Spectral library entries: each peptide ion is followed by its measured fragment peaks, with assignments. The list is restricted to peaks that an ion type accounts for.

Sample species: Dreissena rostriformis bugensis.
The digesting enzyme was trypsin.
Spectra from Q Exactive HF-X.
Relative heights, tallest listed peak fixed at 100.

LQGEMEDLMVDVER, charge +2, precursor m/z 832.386
175.1191,64 = y1
225.1232,26 = b2-NH3
242.1497,62 = b2
299.1721,19 = b3
403.2298,35 = y3
518.2555,42 = y4
617.3278,19 = y5
748.3630,41 = y6
861.4492,46 = y7
976.4797,41 = y8
1105.5183,53 = y9
1236.5669,43 = y10
1422.6234,100 = y12
Estimated confidence: 0.99